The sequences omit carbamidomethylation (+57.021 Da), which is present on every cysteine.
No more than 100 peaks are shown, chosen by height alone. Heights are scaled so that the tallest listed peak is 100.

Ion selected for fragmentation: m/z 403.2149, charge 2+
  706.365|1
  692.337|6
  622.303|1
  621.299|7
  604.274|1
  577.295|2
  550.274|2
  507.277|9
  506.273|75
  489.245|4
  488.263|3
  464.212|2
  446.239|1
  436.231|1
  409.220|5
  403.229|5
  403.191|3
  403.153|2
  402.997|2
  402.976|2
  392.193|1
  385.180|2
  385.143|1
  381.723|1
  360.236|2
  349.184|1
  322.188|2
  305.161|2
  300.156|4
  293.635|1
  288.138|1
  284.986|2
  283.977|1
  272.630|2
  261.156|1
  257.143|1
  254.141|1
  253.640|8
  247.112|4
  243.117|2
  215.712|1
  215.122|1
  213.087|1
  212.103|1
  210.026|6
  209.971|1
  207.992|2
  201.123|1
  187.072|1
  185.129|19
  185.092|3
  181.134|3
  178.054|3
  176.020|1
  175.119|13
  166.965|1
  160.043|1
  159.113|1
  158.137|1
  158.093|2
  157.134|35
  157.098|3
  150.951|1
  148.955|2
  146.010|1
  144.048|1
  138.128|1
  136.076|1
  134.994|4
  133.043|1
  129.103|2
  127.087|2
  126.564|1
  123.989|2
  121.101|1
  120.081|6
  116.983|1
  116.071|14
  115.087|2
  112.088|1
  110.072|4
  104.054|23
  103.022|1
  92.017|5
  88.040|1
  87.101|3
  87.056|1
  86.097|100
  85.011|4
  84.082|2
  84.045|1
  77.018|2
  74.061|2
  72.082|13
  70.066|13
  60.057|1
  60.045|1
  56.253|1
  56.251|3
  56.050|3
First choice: LADPSFR [99%]
Molecular formula: C36H56N10O11
Precursor error: +2.8 ppm
Matched intensity: 66%
Backbone bonds with an ion: 6 of 6
Order not shown by the fragments: none
Matched peaks: imm. L/I (86.10); y4 (506.27); a2 (157.13); b2 (185.13); y1 (175.12); imm. P (70.07); y4 isotope (507.28); y4^2+ (253.64); y5 (621.30); imm. F (120.08); y6 (692.34); y3 (409.22); b3 (300.16); y4-17 (489.25); internal PS-28 (157.10); y4-18 (488.26); imm. L/I isotope (87.10); internal PS (185.09); y1-17 (158.09); y2-17 (305.16); y2 (322.19); a2 isotope (158.14); imm. R-17 (112.09); imm. D (88.04); y4^2+ isotope (254.14); imm. S (60.05); internal DP (213.09); y5 isotope (622.30); internal AD (187.07); y5-17 (604.27); y3-17 (392.19)

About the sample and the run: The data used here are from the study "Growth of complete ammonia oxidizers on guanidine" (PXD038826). This one is from Candidatus Nitrospira inopinata. Peptides were produced with trypsin as the protease. Acquisition details: instrument Q Exactive HF, fragmentation HCD.